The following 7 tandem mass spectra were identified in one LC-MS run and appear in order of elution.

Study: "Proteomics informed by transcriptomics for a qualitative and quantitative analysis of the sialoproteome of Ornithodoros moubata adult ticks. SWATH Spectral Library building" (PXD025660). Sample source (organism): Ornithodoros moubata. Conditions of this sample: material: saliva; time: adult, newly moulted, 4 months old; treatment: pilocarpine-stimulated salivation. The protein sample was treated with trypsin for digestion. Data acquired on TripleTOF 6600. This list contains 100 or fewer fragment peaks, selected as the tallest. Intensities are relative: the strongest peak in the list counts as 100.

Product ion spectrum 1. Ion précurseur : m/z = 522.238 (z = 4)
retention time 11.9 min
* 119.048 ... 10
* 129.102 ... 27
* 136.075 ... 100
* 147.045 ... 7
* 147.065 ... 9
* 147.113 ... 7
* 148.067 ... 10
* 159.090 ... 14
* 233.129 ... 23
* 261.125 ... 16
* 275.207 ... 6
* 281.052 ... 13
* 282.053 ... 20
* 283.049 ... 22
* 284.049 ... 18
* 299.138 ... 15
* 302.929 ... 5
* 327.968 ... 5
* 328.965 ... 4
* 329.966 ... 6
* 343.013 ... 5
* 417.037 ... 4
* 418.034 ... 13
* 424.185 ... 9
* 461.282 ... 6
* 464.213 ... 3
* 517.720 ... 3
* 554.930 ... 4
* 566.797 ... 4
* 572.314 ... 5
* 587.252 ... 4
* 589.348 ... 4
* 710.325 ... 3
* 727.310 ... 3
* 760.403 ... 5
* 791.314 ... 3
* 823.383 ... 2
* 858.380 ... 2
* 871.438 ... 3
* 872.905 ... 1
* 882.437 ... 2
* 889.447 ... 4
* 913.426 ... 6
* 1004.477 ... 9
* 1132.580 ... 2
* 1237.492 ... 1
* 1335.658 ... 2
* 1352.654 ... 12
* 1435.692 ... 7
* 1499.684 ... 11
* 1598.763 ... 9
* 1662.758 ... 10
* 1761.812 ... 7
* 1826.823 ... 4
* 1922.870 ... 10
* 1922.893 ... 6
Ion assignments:
147.113 → y1
275.207 → y2
461.282 → y3
589.348 → y4
760.403 → y6
889.447 → y7
1004.477 → y8
1132.580 → y9
566.797 → y9(2+)
1352.654 → y11
1499.684 → y12
1662.758 → y13
554.930 → y13(3+)
913.426 → y14(2+)
1922.870 → y15
261.125 → b2
424.185 → b3
587.252 → b4
791.314 → b6
129.102 → y1-18
572.314 → y4-17
871.438 → y7-18
1335.658 → y11-17
1435.692 → y12-64
1598.763 → y13-64
823.383 → y13-17(2+)
1761.812 → y14-64
727.310 → b6-64
233.129 → a2
517.720 → prec-18(4+)
464.213 → int(GYKD)
136.075 → imm. Y
159.090 → imm. W
Match: YPYYM(ox)GYKDEGNQWKK [0.99]
Formula: C97H132N22O28S
Explained intensity: 65%
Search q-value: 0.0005

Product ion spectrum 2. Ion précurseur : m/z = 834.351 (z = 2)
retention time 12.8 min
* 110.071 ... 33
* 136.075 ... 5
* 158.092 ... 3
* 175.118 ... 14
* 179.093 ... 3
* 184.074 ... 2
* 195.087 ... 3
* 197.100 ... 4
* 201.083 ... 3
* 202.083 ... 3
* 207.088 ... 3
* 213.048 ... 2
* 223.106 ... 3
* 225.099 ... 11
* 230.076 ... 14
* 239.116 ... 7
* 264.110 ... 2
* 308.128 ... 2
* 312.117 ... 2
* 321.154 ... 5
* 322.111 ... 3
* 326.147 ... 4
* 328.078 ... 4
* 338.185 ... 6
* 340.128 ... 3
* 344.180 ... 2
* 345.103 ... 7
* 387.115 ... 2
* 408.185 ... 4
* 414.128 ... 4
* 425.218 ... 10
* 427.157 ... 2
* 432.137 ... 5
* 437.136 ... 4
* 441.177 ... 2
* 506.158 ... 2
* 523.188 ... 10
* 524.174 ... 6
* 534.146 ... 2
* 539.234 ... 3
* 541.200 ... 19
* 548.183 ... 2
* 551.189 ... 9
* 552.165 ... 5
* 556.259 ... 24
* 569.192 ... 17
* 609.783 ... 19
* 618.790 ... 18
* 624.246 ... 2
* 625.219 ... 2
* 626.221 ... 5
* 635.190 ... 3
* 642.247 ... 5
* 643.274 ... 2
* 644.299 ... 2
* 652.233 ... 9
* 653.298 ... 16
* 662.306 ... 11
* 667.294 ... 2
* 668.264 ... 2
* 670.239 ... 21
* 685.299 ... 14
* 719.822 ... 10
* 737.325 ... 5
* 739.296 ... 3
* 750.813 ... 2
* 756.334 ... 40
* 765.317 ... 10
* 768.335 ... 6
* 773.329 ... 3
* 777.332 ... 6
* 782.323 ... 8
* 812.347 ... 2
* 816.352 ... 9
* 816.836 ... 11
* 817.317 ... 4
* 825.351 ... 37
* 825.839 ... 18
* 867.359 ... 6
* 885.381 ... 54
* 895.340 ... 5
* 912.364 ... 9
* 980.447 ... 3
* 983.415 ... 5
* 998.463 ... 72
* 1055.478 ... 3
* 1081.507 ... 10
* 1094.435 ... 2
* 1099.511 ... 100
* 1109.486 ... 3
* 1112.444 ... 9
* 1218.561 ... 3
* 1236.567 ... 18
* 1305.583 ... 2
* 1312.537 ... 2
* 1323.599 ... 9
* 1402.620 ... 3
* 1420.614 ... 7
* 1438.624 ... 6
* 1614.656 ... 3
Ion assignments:
175.118 → y1
338.185 → y2
425.218 → y3
556.259 → y4
685.299 → y5
756.334 → y6
885.381 → y7
998.463 → y8
1099.511 → y9
1236.567 → y10
618.790 → y10(2+)
1323.599 → y11
662.306 → y11(2+)
1438.624 → y12
719.822 → y12(2+)
777.332 → y13(2+)
230.076 → b2
345.103 → b3
432.137 → b4
569.192 → b5
670.239 → b6
912.364 → b8
983.415 → b9
1112.444 → b10
158.092 → y1-17
321.154 → y2-17
408.185 → y3-17
539.234 → y4-17
667.294 → y5-18
668.264 → y5-17
739.296 → y6-17
867.359 → y7-18
980.447 → y8-18
1081.507 → y9-18
1218.561 → y10-18
609.783 → y10-18(2+)
1305.583 → y11-18
653.298 → y11-18(2+)
1420.614 → y12-18
768.335 → y13-18(2+)
213.048 → b2-17
328.078 → b3-17
414.128 → b4-18
551.189 → b5-18
552.165 → b5-17
652.233 → b6-18
765.317 → b7-18
895.340 → b8-17
1094.435 → b10-18
1312.537 → b12-18
202.083 → a2
541.200 → a5
642.247 → a6
825.351 → prec-18(2+)
825.839 → prec-17(2+)
197.100 → int(SH-28)
201.083 → int(EA)
207.088 → int(SH-18)
225.099 → int(SH)
239.116 → int(HT)
322.111 → int(DSH-18)
326.147 → int(SHT)
340.128 → int(DSH)
344.180 → int(TLE)
441.177 → int(DSHT)
110.071 → imm. H
136.075 → imm. Y
Match: NDDSHTLEAEMSYR [0.99]
Formula: C67H102N20O28S
Explained intensity: 87%
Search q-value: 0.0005

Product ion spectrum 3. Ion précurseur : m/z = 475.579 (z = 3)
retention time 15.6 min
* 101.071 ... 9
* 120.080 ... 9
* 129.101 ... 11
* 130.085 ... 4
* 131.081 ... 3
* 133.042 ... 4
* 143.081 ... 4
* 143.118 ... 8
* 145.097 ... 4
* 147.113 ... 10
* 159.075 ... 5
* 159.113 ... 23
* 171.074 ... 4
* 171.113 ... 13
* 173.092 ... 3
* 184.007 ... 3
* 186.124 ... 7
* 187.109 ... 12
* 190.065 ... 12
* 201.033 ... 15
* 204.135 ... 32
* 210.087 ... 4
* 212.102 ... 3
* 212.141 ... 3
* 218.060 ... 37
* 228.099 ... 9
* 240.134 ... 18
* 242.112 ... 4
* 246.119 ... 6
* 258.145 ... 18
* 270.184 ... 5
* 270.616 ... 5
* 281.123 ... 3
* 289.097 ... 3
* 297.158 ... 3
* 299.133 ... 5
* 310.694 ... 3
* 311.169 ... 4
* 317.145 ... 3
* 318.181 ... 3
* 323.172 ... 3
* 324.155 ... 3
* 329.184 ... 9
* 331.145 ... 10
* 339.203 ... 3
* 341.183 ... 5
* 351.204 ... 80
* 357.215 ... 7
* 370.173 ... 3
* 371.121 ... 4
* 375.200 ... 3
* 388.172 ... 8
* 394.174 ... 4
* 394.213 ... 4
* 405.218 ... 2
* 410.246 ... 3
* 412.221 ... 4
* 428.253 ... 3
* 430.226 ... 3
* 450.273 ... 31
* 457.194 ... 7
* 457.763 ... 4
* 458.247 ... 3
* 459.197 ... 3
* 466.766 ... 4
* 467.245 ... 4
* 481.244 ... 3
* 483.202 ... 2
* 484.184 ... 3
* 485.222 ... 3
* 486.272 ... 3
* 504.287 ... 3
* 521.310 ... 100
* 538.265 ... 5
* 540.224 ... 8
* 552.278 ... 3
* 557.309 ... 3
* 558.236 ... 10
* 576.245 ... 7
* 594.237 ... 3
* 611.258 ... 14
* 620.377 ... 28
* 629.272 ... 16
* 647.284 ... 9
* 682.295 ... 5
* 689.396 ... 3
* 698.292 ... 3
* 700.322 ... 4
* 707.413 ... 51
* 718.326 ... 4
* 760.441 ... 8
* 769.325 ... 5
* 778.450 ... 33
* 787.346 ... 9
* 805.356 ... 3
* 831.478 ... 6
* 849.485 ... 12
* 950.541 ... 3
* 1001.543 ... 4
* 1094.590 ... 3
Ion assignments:
147.113 → y1
204.135 → y2
351.204 → y3
450.273 → y4
521.310 → y5
620.377 → y6
310.694 → y6(2+)
707.413 → y7
778.450 → y8
849.485 → y9
950.541 → y10
1094.590 → y12
218.060 → b2
331.145 → b3
576.245 → b6
647.284 → b7
718.326 → b8
805.356 → b9
129.101 → y1-18
130.085 → y1-17
186.124 → y2-18
187.109 → y2-17
504.287 → y5-17
689.396 → y7-18
760.441 → y8-18
831.478 → y9-18
466.766 → y10-18(2+)
558.236 → b6-18
629.272 → b7-18
787.346 → b9-18
190.065 → a2
131.081 → int(AS-28)
143.081 → int(AA)
143.118 → int(LG-28)
145.097 → int(TA-28)
159.075 → int(AS)
171.113 → int(LG)
173.092 → int(TA)
240.134 → int(LGS-18)
258.145 → int(LGS)
270.184 → int(VAV)
317.145 → int(GSTA)
318.181 → int(AVF)
329.184 → int(AASV)
357.215 → int(SVAV)
375.200 → int(AVFG)
120.080 → imm. F
133.042 → imm. C(cam)
Match: GC(cam)LGSTAASVAVFGK [0.99]
Formula: C61H101N17O20S
Explained intensity: 73%
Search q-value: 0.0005

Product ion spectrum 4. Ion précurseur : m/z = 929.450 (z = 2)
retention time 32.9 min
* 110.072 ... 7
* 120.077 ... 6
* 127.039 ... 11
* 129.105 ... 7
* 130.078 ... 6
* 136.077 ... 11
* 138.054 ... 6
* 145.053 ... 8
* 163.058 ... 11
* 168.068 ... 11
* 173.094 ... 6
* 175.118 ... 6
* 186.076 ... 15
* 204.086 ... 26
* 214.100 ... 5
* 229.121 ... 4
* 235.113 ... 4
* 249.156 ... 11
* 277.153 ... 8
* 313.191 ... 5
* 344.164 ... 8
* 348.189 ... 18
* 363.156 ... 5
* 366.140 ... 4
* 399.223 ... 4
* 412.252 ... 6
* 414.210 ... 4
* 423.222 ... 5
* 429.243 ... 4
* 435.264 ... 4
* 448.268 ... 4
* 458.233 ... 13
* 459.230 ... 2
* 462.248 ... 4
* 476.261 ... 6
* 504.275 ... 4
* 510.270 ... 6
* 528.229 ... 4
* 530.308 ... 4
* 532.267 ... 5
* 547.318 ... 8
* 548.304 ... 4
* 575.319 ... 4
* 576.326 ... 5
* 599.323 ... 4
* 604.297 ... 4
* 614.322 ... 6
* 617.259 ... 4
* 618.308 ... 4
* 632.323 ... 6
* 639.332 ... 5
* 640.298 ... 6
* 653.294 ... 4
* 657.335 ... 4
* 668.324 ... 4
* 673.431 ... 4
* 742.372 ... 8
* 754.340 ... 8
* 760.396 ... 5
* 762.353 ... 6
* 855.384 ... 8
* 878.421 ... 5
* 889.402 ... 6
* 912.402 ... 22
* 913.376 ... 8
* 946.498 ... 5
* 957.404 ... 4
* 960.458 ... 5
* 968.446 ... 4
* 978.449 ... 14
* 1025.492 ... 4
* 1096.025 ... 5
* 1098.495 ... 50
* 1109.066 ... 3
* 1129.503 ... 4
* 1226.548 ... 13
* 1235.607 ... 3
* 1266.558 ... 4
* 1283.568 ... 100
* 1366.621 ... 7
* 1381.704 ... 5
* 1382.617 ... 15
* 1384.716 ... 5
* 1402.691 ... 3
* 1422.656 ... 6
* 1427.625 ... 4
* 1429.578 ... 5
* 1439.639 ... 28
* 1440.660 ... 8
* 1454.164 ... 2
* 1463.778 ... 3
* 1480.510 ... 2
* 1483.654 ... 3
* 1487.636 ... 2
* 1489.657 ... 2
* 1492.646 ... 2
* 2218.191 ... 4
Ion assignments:
175.118 → y1
423.222 → y3
510.270 → y4
639.332 → y5
754.340 → y6
855.384 → y7
912.402 → y8
1098.495 → y9
1226.548 → y10
1283.568 → y11
1382.617 → y12
1439.639 → y13
277.153 → b2
348.189 → b3
476.261 → b5
575.319 → b6
632.323 → b7
760.396 → b8
946.498 → b9
1266.558 → y11-17
1422.656 → y13-17
1492.646 → y14-18
458.233 → b5-18
614.322 → b7-18
742.372 → b8-18
249.156 → a2
547.318 → a6
136.077 → imm. Y
459.230 → b5-18+i
1440.660 → y13+i
Match: LYAAGVGQWGTDESTFR [0.90]
Formula: C83H120N22O27
Explained intensity: 51%
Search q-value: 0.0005

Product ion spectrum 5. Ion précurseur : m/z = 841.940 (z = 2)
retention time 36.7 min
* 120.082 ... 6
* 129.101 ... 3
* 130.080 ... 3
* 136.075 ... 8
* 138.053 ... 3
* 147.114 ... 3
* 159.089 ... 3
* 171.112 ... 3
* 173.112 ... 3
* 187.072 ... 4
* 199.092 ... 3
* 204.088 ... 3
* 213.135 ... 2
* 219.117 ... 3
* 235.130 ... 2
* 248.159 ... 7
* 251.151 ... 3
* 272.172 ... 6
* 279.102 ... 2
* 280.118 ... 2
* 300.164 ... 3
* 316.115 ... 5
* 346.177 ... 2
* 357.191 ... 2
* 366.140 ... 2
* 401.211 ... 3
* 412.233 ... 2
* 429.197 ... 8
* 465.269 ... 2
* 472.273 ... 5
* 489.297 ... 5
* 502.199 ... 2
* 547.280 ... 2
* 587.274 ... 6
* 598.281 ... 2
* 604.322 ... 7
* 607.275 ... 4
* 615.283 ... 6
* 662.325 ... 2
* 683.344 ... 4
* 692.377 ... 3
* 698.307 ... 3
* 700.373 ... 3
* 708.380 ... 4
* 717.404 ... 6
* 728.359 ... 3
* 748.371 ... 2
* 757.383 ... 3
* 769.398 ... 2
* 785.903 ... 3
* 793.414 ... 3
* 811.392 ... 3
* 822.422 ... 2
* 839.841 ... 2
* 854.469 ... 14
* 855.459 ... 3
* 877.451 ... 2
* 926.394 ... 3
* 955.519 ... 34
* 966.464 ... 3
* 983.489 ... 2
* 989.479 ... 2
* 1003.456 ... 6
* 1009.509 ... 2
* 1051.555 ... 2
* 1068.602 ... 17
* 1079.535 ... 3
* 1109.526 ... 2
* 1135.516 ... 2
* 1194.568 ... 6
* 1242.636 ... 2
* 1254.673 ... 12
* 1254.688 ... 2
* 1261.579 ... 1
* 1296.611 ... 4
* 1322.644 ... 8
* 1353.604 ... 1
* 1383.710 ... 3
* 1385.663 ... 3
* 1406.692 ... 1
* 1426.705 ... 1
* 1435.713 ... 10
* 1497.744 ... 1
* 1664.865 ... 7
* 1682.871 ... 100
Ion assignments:
147.114 → y1
248.159 → y2
489.297 → y4
604.322 → y5
717.404 → y6
854.469 → y7
955.519 → y8
1068.602 → y9
1254.688 → y10
1383.710 → y11
692.377 → y11(2+)
171.112 → b2
300.164 → b3
429.197 → b4
615.283 → b5
728.359 → b6
966.464 → b8
1079.535 → b9
1194.568 → b10
1322.644 → b11
1435.713 → b12
129.101 → y1-18
472.273 → y4-17
700.373 → y6-17
1051.555 → y9-17
683.344 → y11-18(2+)
748.371 → y12-17(2+)
811.392 → b7-18
587.274 → a5
1682.871 → prec
316.115 → int(GEE)
401.211 → int(WIT)
159.089 → imm. W
855.459 → y7+i
Match: IGEEWITHLDQLTK [0.99]
Formula: C76H119N19O24
Explained intensity: 67%
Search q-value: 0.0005

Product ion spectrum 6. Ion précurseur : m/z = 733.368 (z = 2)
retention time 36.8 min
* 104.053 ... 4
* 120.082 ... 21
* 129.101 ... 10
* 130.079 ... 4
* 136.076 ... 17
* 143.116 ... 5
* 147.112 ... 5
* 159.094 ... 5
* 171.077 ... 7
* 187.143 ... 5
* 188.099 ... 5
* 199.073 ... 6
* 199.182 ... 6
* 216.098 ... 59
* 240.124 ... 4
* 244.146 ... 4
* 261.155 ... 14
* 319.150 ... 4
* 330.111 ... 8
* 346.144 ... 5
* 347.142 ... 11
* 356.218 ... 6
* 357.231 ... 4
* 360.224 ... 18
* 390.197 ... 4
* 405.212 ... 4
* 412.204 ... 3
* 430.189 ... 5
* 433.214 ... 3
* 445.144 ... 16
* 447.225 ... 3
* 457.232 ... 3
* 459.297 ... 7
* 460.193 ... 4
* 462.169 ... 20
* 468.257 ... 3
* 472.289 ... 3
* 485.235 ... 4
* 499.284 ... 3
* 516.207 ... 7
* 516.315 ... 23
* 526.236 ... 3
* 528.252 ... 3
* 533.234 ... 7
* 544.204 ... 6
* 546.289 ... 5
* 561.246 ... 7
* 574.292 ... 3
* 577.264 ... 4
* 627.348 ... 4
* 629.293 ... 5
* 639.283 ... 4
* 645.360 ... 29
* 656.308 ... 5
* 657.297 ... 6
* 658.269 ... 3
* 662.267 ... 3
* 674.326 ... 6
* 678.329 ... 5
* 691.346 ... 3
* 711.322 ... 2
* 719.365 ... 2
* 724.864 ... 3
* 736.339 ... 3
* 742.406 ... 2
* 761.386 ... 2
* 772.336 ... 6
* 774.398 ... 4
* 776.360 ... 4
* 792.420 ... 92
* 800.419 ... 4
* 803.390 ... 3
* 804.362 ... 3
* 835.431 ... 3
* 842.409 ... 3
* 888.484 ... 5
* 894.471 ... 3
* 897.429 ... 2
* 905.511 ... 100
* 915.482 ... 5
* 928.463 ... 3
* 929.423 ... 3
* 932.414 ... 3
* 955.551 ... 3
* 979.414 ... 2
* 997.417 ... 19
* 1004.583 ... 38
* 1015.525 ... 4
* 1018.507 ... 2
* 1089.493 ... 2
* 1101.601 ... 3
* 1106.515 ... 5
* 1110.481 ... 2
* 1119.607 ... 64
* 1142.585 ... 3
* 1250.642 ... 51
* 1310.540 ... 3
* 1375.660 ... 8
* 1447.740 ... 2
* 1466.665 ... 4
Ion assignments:
147.112 → y1
261.155 → y2
360.224 → y3
459.297 → y4
516.315 → y5
645.360 → y6
792.420 → y7
905.511 → y8
1004.583 → y9
1119.607 → y10
1250.642 → y11
216.098 → b2
347.142 → b3
462.169 → b4
561.246 → b5
674.326 → b6
1106.515 → b10
129.101 → y1-18
499.284 → y5-17
627.348 → y6-18
774.398 → y7-18
888.484 → y8-17
1101.601 → y10-18
199.073 → b2-17
330.111 → b3-17
445.144 → b4-17
544.204 → b5-17
656.308 → b6-18
657.297 → b6-17
803.390 → b7-18
804.362 → b7-17
932.414 → b8-18
1089.493 → b10-17
188.099 → a2
319.150 → a3
533.234 → a5
724.864 → prec-17(2+)
346.144 → int(MDV)
390.197 → int(LFE)
433.214 → int(FEGV)
447.225 → int(LFEG)
460.193 → int(NMDV)
104.053 → imm. M
120.082 → imm. F
Match: TNMDVLFEGVVNK [0.99]
Formula: C64H104N16O21S
Explained intensity: 74%
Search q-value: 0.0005

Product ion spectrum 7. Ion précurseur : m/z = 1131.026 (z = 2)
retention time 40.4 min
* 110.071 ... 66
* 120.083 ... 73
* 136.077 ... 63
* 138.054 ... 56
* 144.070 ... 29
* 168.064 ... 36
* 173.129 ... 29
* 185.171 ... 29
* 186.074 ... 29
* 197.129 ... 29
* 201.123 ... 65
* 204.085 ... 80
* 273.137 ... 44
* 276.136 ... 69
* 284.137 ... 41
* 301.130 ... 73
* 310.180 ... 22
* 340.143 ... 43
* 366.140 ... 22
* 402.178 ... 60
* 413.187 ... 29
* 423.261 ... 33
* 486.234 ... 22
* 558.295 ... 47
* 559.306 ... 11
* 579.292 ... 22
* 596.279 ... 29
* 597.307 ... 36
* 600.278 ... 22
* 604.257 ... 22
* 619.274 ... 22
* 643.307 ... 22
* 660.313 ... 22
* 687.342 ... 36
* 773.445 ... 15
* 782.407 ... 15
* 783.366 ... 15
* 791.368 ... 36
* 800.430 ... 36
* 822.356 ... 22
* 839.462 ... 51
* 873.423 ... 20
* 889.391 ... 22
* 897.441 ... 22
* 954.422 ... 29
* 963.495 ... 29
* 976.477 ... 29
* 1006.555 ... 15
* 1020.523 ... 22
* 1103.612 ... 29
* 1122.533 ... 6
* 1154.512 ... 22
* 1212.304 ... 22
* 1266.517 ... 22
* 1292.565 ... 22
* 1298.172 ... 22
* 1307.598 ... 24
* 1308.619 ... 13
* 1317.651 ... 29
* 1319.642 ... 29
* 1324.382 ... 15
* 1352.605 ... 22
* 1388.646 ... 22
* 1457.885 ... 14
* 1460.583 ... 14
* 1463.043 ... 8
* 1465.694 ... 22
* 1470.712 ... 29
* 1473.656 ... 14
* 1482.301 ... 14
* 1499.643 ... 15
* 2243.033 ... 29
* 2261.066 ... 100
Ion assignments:
310.180 → y2
423.261 → y3
597.307 → y5
976.477 → y8
1307.598 → y11
1470.712 → y12
301.130 → b2
402.178 → b3
791.368 → b6
954.422 → b7
643.307 → b10(2+)
579.292 → y5-18
1154.512 → b9-18
273.137 → a2
1122.533 → prec-17(2+)
2261.066 → prec
110.071 → imm. H
120.083 → imm. F
136.077 → imm. Y
1308.619 → y11+i
Match: HYTFLEYSMLSEYSSLYK [0.90]
Formula: C106H149N21O32S
Explained intensity: 35%
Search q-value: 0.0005